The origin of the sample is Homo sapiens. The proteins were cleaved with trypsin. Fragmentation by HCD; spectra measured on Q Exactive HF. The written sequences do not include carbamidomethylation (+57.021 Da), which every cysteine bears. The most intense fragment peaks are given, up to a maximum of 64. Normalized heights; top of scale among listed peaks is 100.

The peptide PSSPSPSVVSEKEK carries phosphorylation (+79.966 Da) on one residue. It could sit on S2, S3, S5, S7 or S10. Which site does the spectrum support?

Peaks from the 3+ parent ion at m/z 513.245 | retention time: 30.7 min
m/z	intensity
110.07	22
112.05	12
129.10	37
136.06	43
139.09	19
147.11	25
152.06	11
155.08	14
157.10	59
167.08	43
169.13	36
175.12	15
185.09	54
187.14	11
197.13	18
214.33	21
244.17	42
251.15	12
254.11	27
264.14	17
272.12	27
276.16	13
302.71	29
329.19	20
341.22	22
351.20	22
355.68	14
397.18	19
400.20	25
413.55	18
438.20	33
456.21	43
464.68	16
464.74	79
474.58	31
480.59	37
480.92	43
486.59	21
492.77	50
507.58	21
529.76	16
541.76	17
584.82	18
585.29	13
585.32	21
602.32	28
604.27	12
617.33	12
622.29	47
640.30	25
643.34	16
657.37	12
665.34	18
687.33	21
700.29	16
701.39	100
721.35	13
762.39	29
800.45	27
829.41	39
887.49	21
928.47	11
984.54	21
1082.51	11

The modification is on S10: PSSPSPSVVS[Phospho]EKEK. Putting the modification on S10 matches b7+ at 640.30 and y5+ at 700.29; putting it on S7 does not. b5+ at 456.21, y9++ at 541.76 and b7+ at 640.30 will fit S10 but will not fit S5. Fits S10, not S3: b3+ at 272.12, b5+ at 456.21 and b7+ at 640.30.

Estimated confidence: very strong
Peak identities: y1-H2O+ (129.10), y1+ (147.11), a2+ (157.10), b2-H2O+ (167.08), b2+ (185.09), b3-H2O+ (254.11), b3+ (272.12), y2+ (276.16), y6-H3PO4++ (351.20), b5-H2O+ (438.20), b5+ (456.21), parent-H3PO4+++ (480.59), parent-H3PO4+++ iso1 (480.92), y9-H3PO4++ (492.77), y9++ (541.76), y11-H3PO4++ (584.82), y11-H3PO4++ iso1 (585.32), y5-H3PO4+ (602.32), b7-H2O+ (622.29), b7+ (640.30), y5+ (700.29), y6-H3PO4+ (701.39), b8-H2O+ (721.35), y7-H3PO4+ (800.45), y8-H3PO4+ (887.49), y9-H3PO4+ (984.54), y9+ (1082.51)